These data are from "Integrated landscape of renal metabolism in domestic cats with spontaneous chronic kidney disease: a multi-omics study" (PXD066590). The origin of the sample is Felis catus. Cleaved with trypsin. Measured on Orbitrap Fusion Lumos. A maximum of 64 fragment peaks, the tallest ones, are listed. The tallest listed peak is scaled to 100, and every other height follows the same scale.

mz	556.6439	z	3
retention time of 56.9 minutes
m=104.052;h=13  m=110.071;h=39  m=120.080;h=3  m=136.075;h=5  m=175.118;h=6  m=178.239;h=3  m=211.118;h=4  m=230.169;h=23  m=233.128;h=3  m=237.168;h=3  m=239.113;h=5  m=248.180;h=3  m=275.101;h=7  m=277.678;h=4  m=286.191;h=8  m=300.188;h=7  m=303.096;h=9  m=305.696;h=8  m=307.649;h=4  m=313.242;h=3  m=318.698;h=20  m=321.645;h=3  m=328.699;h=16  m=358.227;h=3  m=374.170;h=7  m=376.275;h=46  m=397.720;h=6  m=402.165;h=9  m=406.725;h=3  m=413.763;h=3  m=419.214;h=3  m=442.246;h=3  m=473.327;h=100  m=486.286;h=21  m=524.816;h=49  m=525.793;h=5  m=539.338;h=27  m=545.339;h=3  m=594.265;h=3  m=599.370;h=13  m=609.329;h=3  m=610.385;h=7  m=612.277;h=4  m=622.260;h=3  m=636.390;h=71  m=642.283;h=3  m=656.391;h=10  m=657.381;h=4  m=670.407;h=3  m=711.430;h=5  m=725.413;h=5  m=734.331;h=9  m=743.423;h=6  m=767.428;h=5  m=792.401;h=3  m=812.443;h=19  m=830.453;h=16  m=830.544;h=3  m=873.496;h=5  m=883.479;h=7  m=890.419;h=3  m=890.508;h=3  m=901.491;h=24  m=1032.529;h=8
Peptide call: (tmt)-QQIGSSAMPYK(tmt) (99%)
Modifications: a TMT 6/10/11-plex tag on the N-terminus and a TMT 6/10/11-plex tag on K11
Monoisotopic mass: 1666.9118 Da
Precursor mass error: -1.2 ppm
Cleavages seen: 10 of 10
From protein: Adenylosuccinate lyase (ADSL, A0ABI8ADP7)
Protein's organism: Felis catus
Neutral mass: 1666.910 Da
Order not fixed by the main ion series: none
Fragment assignments:
104.052,imm(M)
136.075,imm(Y)
230.169,whole tag
318.698,y3(2+)
358.227,b1
376.275,y1
486.286,b2
539.338,y2
599.370,b3
636.390,y3
656.391,b4
725.413,b5-H2O
743.423,b5
767.428,y4
812.443,b6-H2O
830.453,b6
873.496,a7
883.479,b7-H2O
901.491,b7
1032.529,b8